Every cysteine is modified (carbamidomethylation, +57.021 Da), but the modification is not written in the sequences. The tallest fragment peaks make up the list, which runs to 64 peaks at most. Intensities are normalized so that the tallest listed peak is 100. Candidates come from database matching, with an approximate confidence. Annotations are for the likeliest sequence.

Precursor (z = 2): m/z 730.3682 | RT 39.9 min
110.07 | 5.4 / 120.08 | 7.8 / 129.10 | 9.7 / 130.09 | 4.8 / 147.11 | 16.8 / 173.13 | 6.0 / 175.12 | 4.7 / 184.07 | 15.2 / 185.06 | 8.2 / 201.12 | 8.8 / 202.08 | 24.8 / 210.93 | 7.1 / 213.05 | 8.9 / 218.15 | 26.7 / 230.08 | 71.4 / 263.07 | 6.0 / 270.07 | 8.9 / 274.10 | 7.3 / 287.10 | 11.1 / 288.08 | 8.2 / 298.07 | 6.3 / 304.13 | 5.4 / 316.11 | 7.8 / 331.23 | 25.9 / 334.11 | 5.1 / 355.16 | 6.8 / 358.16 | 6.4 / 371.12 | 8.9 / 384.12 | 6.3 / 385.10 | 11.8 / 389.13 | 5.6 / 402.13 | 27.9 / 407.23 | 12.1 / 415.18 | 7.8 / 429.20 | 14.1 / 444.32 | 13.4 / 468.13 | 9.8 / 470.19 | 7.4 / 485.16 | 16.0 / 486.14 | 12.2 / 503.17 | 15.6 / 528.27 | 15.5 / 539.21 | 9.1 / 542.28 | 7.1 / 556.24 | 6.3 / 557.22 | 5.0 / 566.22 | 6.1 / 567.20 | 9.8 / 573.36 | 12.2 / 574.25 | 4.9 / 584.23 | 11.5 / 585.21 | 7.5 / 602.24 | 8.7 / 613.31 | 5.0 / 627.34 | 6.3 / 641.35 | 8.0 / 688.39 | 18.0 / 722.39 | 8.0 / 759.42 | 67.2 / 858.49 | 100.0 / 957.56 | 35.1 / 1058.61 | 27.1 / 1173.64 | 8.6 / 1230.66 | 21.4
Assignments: 147.11 is y1 +K | 218.15 is y2 +A | 331.23 is y3 +I | 444.32 is y4 +I | 573.36 is y5 +E | 688.39 is y6 +D | 759.42 is y7 +A | 858.49 is y8 +V | 957.56 is y9 +V | 1058.61 is y10 +T | 1173.64 is y11 +D | 1230.66 is y12 +G | 230.08 is b2 +ND | 287.10 is b3 +G | 402.13 is b4 +D | 503.17 is b5 +T | 602.24 is b6 +V | 129.10 is y1-H2O | 130.09 is y1-NH3 | 201.12 is y2-NH3 | 213.05 is b2-NH3 | 270.07 is b3-NH3 | 384.12 is b4-H2O | 385.10 is b4-NH3 | 485.16 is b5-H2O | 486.14 is b5-NH3 | 584.23 is b6-H2O | 585.21 is b6-NH3 | 202.08 is a2 | 574.25 is a6 | 274.10 is int GDT | 288.08 is int DGD | 316.11 is int ADE | 358.16 is int DEI | 389.13 is int DGDT | 415.18 is int VADE | 429.20 is int ADEI
Suggested sequence: NDGDTVVADEIIAK
P(correct): 99%
Other candidates: none in contention
Mods: none; Elemental formula: C61H102N16O25; Share of listed intensity explained: 77%; Bond coverage: 12 of 13; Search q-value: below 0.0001; From protein: Dihydrolipoyllysine-residue succinyltransferase component of 2-oxoglutarate dehydrogenase complex (sucB, P52993); Position in protein: 63-76

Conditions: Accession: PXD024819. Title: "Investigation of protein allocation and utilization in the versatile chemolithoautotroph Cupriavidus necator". Sample organism: Cupriavidus necator H16. Experimental condition: strain: H16 (DSM 428); genome: GCA_000009285.2; material: whole cells; setting: chemostat steady state; medium: minimal medium, ammonium limitation (fructose carbon source); dilution rate: 0.25 per hour. Proteolytic enzyme: trypsin. Spectra were acquired by HCD fragmentation; the instrument was Q Exactive HF.